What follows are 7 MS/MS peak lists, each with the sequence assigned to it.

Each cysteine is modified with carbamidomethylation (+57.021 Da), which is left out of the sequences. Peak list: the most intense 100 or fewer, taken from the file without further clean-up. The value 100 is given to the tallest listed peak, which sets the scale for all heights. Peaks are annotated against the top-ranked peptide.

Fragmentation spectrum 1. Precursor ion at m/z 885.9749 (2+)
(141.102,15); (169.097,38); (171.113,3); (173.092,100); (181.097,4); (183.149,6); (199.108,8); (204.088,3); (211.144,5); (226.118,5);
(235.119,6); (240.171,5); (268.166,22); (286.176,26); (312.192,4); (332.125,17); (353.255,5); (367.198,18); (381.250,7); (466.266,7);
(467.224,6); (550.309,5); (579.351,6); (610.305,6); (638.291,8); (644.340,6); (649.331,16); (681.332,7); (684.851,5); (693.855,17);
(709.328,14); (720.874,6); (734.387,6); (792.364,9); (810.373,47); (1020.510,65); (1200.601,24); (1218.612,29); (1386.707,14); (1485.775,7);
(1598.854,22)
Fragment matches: y2 +PG (173.092); y3 +L (286.176); b6 (638.291); b7 +A (709.328); b8 +T (810.373); b10 +PL (1020.510); b12 +PT (1218.612); b14 +PA (1386.707); b14(2+) (693.855); b15 +V (1485.775); b16 +L (1598.854); y3-18 (268.166); b8-18 (792.364); b12-18 (1200.601); b13-18(2+) (649.331); b14-18(2+) (684.851); b15-18(2+) (734.387); a7 (681.332); PA-28 internal (141.102); PA internal (169.097); AV internal (171.113); TP-18 internal (181.097); PL-28 internal (183.149); TP internal (199.108); PL internal (211.144); TPL internal (312.192); PTPA internal (367.198); PAVL internal (381.250); PTPAV internal (466.266); PTPAVL internal (579.351)
Suggested sequence: GDLSQHATPLPTPAVLPG
Chance of being right: 90%
Close rivals: none in contention

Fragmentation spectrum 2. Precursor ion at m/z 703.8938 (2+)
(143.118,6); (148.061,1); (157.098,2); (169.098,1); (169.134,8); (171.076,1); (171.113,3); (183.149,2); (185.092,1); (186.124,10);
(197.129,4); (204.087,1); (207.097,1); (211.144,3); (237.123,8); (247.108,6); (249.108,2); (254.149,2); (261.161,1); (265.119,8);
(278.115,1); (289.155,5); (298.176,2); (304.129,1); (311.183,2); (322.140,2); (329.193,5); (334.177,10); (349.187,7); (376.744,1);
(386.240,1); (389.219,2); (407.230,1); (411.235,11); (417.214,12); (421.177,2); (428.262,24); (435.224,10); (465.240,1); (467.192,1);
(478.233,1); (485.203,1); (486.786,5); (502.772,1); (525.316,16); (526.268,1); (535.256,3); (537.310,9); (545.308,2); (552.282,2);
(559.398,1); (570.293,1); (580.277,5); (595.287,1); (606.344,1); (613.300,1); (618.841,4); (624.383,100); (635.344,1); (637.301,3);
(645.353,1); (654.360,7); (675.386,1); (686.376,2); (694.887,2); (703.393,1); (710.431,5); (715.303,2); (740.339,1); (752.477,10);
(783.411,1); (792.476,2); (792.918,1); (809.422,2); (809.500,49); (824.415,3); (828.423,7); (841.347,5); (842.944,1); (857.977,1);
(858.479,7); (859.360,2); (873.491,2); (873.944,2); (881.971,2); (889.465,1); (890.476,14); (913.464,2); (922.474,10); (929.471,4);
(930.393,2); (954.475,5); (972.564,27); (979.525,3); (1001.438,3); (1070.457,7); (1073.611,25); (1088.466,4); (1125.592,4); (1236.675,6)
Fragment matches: y4 (428.262); y6 +PV (624.383); y7 +K (752.477); y7(2+) (376.744); y8 +G (809.500); y9 +Y (972.564); y9(2+) (486.786); y10 +T (1073.611); y10(2+) (537.310); y11 +Y (1236.675); y11(2+) (618.841); y12(2+) +L (675.386); b2 +GL (171.113); b3 +Y (334.177); b4 +T (435.224); b7 +YGK (783.411); b9 +PV (979.525); b12(2+) +PGR (645.353); y4-17 (411.235); y8-17 (792.476); b4-18 (417.214); b5-18 (580.277); b6-18 (637.301); a2 (143.118); a4 (407.230); precursor-18(2+) (694.887); PV-28 internal (169.134); GK internal (186.124); PV internal (197.129); YT-28 internal (237.123); YT-18 internal (247.108); VPG internal (254.149); YT internal (265.119); TYG-18 internal (304.129); PGR internal (311.183); TYG internal (322.140); YGK internal (349.187); YTYG internal (485.203)
Suggested sequence: GLYTYGKPVPGRV
Chance of being right: 99%
Close rivals: none in contention

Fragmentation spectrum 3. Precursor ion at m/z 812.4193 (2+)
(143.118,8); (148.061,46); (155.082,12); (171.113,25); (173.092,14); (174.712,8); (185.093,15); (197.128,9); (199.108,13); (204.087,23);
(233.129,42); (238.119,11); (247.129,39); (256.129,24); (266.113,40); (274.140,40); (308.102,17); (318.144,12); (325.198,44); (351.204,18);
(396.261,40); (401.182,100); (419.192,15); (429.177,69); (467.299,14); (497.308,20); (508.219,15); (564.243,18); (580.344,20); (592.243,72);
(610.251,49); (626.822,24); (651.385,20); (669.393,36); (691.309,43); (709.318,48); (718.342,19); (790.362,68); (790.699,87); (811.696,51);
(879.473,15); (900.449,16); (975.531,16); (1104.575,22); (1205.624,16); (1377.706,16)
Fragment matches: y1 +E (148.061); y2 +V (247.129); b5 (610.251); b6 +V (709.318); b10 (1104.575); b11 +T (1205.624); b13 +TA (1377.706); b3-18 (266.113); b4-18 (429.177); b5-18 (592.243); b6-18 (691.309); a3 (256.129); ATT internal (274.140); GPY internal (318.144); KPVA internal (396.261)
Suggested sequence: EGPYYVKPVATTAVE
Chance of being right: 90%
Close rivals: none in contention

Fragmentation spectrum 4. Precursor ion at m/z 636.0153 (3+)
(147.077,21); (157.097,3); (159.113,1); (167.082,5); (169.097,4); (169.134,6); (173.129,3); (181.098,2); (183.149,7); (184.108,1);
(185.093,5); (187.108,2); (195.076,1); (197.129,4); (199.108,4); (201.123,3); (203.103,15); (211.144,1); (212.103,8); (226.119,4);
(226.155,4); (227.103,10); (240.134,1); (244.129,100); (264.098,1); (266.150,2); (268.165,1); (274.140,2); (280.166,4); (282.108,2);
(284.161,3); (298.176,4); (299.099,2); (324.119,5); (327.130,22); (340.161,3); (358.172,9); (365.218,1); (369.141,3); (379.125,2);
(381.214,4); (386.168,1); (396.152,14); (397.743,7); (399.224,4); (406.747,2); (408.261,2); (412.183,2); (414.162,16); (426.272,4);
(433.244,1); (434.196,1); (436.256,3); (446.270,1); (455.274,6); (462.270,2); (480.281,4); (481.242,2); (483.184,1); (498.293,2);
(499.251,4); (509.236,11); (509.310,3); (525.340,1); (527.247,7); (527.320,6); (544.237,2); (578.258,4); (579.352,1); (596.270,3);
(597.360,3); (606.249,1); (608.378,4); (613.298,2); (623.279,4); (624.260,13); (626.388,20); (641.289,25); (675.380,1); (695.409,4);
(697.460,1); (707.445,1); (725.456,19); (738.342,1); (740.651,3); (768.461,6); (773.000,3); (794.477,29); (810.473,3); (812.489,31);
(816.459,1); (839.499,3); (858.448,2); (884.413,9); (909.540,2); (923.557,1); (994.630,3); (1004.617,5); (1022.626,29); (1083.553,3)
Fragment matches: y1 +Q (147.077); y2 +P (244.129); y3 +N (358.172); y8 (884.413); b2 +KP (226.155); b4 +TV (426.272); b5 +T (527.320); b6 +V (626.388); b7 +V (725.456); b8 +S (812.489); b8(2+) (406.747); b9 +P (909.540); b9(2+) (455.274); b10 +L (1022.626); y2-18 (226.119); y2-17 (227.103); y3-18 (340.161); b4-18 (408.261); b5-18 (509.310); b6-18 (608.378); b7-18 (707.445); b8-18 (794.477); b8-18(2+) (397.743); b9-18(2+) (446.270); b10-18 (1004.617); a7 (697.460); a10 (994.630); SP-28 internal (157.097); VS-28 internal (159.113); SP-18 internal (167.082); VS-18 internal (169.097); TV-28 internal (173.129); PT-18 internal (181.098); PL-28 internal (183.149); PN-28 internal (184.108); SP internal (185.093); VS internal (187.108); PT internal (199.108); TV internal (201.123); PL internal (211.144); PN internal (212.103); VSP-18 internal (266.150); PTV-18 internal (280.166); VSP internal (284.161); PTV internal (298.176); PND internal (327.130); PTVT internal (399.224); PNDS internal (414.162); PTVTV internal (498.293); PNDSI internal (527.247); PTVTVV internal (597.360); PNDSIN internal (641.289)
Suggested sequence: KPTVTVVSPLPNDSINPQ
Chance of being right: 99%
Close rivals: none in contention

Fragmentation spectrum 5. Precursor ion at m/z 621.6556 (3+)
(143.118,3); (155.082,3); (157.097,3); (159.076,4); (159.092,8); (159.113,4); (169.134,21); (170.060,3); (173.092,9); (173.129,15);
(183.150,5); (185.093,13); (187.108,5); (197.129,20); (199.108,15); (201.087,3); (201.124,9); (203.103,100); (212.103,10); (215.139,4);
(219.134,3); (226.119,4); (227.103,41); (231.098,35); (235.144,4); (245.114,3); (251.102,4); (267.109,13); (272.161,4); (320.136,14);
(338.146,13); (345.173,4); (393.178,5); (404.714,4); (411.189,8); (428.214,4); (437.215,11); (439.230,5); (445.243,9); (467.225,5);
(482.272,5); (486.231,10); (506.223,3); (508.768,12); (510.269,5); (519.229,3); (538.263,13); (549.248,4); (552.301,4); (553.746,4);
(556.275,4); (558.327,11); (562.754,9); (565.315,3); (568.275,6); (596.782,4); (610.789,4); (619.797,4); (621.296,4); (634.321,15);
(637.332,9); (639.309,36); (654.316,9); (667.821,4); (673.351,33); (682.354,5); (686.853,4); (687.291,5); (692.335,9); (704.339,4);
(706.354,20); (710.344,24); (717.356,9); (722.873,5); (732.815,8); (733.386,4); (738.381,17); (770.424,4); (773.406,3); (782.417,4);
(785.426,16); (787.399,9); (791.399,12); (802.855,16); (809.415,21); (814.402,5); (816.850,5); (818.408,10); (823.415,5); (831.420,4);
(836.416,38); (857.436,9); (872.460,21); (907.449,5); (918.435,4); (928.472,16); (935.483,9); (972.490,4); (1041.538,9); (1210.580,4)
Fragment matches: y2 +VT (219.134); y5 +HEA (556.275); y8 +TSI (857.436); y9 +A (928.472); b2 +TT (203.103); b4 +KN (445.243); b5 +L (558.327); b6 +D (673.351); b7 +Y (836.416); b8 +V (935.483); b13(2+) (722.873); b14(2+) +E (787.399); b16(2+) +AV (872.460); y2-18 (201.124); y3-18 (272.161); y5-18 (538.263); y7-18 (738.381); b2-18 (185.093); b3-18(2+) (157.097); b4-17 (428.214); b7-18 (818.408); b15-17(2+) (814.402); HEA-18 internal (320.136); HEA internal (338.146); HEAV internal (437.215); TSIH internal (439.230); SIHE internal (467.225); NLDY internal (506.223)
Suggested sequence: TTKNLDYVATSIHEAVT
Chance of being right: 99%
Close rivals: none in contention

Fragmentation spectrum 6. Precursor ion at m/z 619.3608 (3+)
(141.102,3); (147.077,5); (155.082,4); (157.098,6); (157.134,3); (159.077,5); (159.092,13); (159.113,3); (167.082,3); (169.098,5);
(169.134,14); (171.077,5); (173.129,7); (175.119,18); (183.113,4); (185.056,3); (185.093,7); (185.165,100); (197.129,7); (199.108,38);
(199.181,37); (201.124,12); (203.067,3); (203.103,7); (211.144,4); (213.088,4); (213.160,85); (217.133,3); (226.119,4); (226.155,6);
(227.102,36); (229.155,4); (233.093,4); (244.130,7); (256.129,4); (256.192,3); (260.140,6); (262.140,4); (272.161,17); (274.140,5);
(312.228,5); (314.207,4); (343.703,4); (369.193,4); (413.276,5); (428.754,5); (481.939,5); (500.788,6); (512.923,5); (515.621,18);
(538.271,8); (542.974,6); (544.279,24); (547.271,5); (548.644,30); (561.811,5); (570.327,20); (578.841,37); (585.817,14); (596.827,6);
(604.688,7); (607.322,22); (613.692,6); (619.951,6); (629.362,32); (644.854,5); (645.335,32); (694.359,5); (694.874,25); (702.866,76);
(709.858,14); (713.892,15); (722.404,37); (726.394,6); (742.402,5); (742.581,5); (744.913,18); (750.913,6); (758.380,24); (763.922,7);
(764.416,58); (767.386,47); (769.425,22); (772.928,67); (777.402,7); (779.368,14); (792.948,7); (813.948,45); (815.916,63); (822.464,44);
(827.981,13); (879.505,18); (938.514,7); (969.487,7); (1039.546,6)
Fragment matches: y1 +R (175.119); y10(2+) (578.841); y11(2+) +T (629.362); y12(2+) +W (722.404); y13(2+) +T (772.928); y13(3+) (515.621); y14(2+) +V (822.464); y14(3+) (548.644); b2 +VL (213.160); b3 +V (312.228); b4 +T (413.276); y10-17(2+) (570.327); y12-17(2+) (713.892); y13-18(2+) (763.922); y13-17(2+) (764.416); y14-17(2+) (813.948); a2 (185.165); precursor-17(3+) (613.692); LVT internal (314.207); immonium W (159.092)
Suggested sequence: VLVTWTPPRARIAGYR
Chance of being right: 90%
Close rivals: none in contention

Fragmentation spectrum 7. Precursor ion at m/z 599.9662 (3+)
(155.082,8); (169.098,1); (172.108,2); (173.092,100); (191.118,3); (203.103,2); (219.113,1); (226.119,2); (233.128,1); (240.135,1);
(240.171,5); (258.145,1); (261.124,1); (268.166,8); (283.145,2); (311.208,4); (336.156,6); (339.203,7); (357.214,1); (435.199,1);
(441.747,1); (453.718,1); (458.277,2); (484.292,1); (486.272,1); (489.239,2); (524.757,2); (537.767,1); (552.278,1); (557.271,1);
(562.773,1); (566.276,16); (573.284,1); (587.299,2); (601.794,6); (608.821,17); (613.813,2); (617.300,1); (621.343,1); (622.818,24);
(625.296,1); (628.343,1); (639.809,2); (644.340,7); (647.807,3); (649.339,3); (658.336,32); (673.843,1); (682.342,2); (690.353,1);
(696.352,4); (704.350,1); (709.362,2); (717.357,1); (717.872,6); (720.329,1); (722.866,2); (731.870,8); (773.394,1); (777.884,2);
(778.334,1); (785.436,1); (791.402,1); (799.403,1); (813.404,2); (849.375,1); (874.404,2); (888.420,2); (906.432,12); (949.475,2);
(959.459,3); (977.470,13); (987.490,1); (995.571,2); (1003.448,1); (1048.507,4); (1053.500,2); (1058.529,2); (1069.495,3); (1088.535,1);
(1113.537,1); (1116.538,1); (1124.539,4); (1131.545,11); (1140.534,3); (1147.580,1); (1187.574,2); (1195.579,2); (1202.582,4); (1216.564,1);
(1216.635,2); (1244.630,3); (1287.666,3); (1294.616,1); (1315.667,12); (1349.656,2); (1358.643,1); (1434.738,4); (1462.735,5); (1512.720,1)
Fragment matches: y2 +PG (173.092); y3 +Y (336.156); b2 +KE (258.145); b3 +V (357.214); b5 +DR (628.343); b6 +Y (791.402); b7 +D (906.432); b7(2+) (453.718); b8 +A (977.470); b8(2+) (489.239); b9(2+) +P (537.767); b10 +G (1131.545); b10(2+) (566.276); b11 +I (1244.630); b11(2+) (622.818); b12 +A (1315.667); b12(2+) (658.336); b13 +F (1462.735); b13(2+) (731.870); b14(2+) +Y (813.404); y2-18 (155.082); b2-18 (240.135); b3-18 (339.203); b6-18 (773.394); b7-18 (888.420); b8-18 (959.459); b10-18 (1113.537); b10-18(2+) (557.271); b11-18(2+) (613.813); b13-18(2+) (722.866); a8 (949.475); a11 (1216.635); a12 (1287.666); a13 (1434.738); AP internal (169.098); AF-28 internal (191.118); AF internal (219.113); APG internal (226.119); YP-28 internal (233.128); YP internal (261.124); PGI internal (268.166); DRY internal (435.199); PGIAF internal (486.272); PGIAFY internal (649.339)
Suggested sequence: KEVDRYDAPGIAFYPG
Chance of being right: 98%
Close rivals: none in contention

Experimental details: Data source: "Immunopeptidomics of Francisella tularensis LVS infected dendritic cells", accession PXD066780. No protease was used to prepare these peptides. Spectra were acquired on Q Exactive.